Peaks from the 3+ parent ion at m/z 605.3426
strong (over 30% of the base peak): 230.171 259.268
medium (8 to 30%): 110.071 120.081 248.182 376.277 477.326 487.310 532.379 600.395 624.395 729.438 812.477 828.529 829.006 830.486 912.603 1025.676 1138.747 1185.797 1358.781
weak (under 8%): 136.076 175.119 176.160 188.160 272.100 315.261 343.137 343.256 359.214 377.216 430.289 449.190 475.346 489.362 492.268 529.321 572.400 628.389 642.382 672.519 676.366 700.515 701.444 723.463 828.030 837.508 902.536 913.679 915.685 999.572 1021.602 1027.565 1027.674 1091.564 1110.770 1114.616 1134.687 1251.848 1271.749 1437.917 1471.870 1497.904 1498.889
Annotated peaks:
376.28: y1
477.33: y2
624.40: y3
723.46: y4
837.51: y6
430.29: b2
487.31: b3
600.40: b4
729.44: b5
830.49: b6
1091.56: b9
812.48: b6-H2O
1027.57: b9-CH4SO
572.40: a4
701.44: a5
120.08: immonium F
230.17: whole tag
Best hit: (tmt)-SLGIETM(ox)GGVFTK(tmt)
P(correct): 98%
Modified residues: a TMT 6/10/11-plex tag on the N-terminus, oxidation on M7 and a TMT 6/10/11-plex tag on K13
Formula: C75[13C]8H138N16[15N]2O24S
Precursor error: -0.1 ppm
Explained intensity: 36%
Bonds covered: 10 of 12
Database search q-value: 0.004
Species: Bacillus subtilis

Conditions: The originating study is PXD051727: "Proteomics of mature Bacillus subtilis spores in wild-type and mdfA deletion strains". organism=Bacillus subtilis PY79. Sample conditions: strain: PY79; material: mature spores; extract: high pH reversed-phase peptide fraction; fraction: 6. Proteins were cut into peptides with trypsin. Mass spectrometer used: Orbitrap Fusion.